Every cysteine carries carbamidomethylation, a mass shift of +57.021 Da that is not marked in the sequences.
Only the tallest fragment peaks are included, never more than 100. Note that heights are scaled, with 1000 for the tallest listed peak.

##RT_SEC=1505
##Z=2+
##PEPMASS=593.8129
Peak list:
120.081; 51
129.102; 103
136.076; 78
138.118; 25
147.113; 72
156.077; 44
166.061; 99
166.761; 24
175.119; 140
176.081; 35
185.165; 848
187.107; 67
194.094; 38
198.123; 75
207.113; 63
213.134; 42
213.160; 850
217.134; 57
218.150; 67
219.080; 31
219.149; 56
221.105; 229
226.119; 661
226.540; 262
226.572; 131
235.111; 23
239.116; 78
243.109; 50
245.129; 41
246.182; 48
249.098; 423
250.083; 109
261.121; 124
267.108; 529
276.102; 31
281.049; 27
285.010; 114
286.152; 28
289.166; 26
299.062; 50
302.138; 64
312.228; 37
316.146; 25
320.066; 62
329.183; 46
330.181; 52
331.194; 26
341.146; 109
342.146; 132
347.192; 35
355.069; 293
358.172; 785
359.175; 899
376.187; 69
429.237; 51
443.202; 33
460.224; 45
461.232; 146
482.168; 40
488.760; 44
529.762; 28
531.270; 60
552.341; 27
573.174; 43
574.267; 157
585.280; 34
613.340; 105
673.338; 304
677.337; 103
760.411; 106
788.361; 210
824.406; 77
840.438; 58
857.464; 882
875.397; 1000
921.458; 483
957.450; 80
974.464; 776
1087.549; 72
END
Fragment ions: 875.397 is y8; 213.160 is b2; 185.165 is a2; 974.464 is y9; 673.338 is y6; 788.361 is y7; 574.267 is y5; 175.119 is y1; 1087.549 is y10; 460.224 is y4; 312.228 is b3; 443.202 is y4-NH3
Peptide candidates:
* VLVSDVNNGNR, leaning, 65%
* VIVSDVNNGNR, doubtful, 30%
I/L variants: identical fragment masses.

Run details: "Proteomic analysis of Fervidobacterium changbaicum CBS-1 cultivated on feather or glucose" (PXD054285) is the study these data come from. The specimen is from Fervidobacterium changbaicum. Conditions of this sample: strain: CBS-1; genome: CP026721. Proteolytic enzyme: trypsin. Recorded on Orbitrap Exploris 480.